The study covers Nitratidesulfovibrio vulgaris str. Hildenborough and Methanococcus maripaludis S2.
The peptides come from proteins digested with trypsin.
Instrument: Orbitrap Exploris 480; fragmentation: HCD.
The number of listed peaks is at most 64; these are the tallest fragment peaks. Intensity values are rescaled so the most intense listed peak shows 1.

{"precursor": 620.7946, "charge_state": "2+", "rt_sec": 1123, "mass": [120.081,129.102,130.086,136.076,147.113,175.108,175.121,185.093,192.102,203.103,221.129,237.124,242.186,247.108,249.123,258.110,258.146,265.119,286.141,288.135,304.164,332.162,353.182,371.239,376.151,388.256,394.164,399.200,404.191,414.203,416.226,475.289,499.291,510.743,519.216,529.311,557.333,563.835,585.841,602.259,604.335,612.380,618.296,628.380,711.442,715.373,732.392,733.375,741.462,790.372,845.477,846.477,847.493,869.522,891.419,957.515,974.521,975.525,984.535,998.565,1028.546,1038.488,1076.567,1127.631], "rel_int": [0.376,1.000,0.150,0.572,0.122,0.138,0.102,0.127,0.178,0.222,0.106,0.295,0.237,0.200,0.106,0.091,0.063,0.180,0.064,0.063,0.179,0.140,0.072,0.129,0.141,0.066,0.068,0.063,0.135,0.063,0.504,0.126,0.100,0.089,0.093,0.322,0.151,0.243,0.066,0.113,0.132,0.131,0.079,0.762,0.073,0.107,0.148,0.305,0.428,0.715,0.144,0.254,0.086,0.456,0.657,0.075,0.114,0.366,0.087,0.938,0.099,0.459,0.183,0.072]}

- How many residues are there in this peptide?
  A total of 11 residues.

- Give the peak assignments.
  790.372 = y7; 891.419 = y8; 1038.488 = y9; 120.081 = F immonium; 203.103 = b2; 332.162 = b3-H2O; 175.108 = a2; 404.191 = y3; 185.093 = b2-H2O; 602.259 = y5-H2O; 175.121 = y1; 519.216 = y4; 510.743 = y9-H2O++

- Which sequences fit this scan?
  TTFTGITDNDR
Assignment confidence: almost certain
Also possible: -
Probably mixed in: YTELQESLQK/2 at m/z 619.82, with 147.113 = y1; 265.119 = b2; 388.256 = y3; 394.164 = b3; 475.289 = y4; 604.335 = y5; 732.392 = y6; 845.477 = y7; 974.521 = y8